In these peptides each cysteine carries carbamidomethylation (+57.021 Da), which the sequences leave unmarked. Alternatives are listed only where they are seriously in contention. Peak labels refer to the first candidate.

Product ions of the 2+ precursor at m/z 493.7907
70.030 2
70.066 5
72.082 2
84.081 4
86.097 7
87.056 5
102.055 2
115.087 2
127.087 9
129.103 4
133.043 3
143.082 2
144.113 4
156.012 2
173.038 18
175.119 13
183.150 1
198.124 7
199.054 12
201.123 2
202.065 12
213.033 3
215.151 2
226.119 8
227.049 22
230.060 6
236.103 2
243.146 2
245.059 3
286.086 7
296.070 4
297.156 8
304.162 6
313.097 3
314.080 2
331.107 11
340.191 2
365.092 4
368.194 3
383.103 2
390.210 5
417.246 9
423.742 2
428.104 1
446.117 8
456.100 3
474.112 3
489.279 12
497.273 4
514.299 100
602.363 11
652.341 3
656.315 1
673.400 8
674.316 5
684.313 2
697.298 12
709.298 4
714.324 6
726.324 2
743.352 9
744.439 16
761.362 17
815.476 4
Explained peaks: 175.119 [y1+]; 390.210 [y3+]; 489.279 [y4+]; 602.363 [y5+]; 673.400 [y6+]; 744.439 [y7+]; 815.476 [y8+]; 243.146 [b2+]; 226.119 [b2-NH3+]; 297.156 [b3-NH3+]; 368.194 [b4-NH3+]; 144.113 [a1+]; 215.151 [a2+]; 72.082 [immonium V]; 86.097 [immonium L/I]; 87.056 [immonium N]
Top candidate: K[Carbamyl]AAAIVTNR - fair, 75% or [Carbamyl]-KAAAIVTNR - speculative, 15%

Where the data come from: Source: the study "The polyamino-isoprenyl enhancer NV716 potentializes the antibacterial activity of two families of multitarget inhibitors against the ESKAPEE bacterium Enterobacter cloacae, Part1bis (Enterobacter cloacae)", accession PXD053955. Species sampled: Enterobacter cloacae. Experimental condition: strain: ATCC 23355; material: cell lysate; extract: streptavidin enrichment of click-labelled proteins. Protein digestion was performed with trypsin. Mass spectrometer: Q Exactive Plus. Note that fragments of known charge are reported as if singly charged.